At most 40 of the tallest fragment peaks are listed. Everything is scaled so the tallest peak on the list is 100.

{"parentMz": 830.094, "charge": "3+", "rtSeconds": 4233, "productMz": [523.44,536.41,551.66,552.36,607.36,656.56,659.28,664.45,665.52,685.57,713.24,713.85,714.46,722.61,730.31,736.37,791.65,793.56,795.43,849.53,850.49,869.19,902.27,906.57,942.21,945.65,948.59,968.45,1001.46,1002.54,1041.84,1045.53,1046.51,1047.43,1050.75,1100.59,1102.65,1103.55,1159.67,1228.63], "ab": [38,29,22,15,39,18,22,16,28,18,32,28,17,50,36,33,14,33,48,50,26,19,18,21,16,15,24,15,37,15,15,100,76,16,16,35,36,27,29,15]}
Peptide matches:
#1 [+57.0215]-SKGSLEDQVVQTNPVLEAFGNAK (prob. 0.30)
#2 SKGSLE[+57.0215]DQVVQTNPVLEAFGNAK (prob. 0.25)
#3 SKGSLED[+57.0215]QVVQTNPVLEAFGNAK (prob. 0.10)
The fragments leave the site open.
Fragment matches (best match):
m/z 1045.53: y10
m/z 1046.51: y10 iso1
m/z 722.61: b13^2+
m/z 849.53: y8
m/z 607.36: y6
m/z 523.44: y10^2+
m/z 1001.46: b9
m/z 1100.59: b10
m/z 736.37: y7
m/z 536.41: y5
m/z 1159.67: y11
m/z 665.52: b12^2+
m/z 850.49: y8 iso1
m/z 948.59: y9
m/z 659.28: b6
m/z 906.57: y17-H2O^2+
m/z 656.56: b12-H2O^2+
m/z 1050.75: b19^2+
m/z 1228.63: b11
m/z 1002.54: b9 iso1

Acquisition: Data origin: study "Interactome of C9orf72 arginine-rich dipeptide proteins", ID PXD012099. The sample derives from Drosophila melanogaster. The sample: material: brain (adult neurons); genotype: elavGS-driven polyPR (90-100 repeats) with GSTAP tag; treatment: bait: polyPR; extract: tandem affinity purification (GSTAP). The protease used was trypsin. MS instrument: LTQ Orbitrap Velos | fragmentation: CID. Fragment m/z values are accurate only to about 0.5.